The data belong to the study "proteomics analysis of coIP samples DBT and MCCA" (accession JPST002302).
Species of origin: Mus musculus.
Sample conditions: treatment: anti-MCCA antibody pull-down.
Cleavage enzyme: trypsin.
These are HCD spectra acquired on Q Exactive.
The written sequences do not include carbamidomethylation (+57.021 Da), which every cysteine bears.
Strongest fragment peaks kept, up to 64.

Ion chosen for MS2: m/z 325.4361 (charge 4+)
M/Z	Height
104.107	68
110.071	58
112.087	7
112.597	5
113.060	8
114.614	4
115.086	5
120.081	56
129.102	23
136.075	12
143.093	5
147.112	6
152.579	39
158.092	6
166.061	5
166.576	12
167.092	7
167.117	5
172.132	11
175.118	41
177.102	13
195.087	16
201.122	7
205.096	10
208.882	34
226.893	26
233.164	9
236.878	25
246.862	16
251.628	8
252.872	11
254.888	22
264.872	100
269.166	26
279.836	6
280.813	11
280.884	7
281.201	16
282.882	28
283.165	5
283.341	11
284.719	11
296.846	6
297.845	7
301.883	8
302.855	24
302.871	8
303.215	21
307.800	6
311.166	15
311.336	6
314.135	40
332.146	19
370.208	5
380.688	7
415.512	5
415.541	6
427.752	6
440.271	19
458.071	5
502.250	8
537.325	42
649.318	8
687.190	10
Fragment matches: y1 +R (175.118), y2 +K (303.215), y3 +H (440.271), y4 +P (537.325), y4 2+ (269.166), y7 2+ +GFL (427.752), b2 +HG (195.087), b3 +H (332.146), b3 2+ (166.576), b5 +LG (502.250), b5 2+ (251.628), b6 +F (649.318), y1-NH3 (158.092), b3-H2O (314.135), a2 (167.092), imm. H (110.071), imm. R-NH3 (112.087), imm. F (120.081)
Top candidate: HGHLGFLPHKR, 99%
Modifications: none | Residues whose order the peaks leave open: H1-G2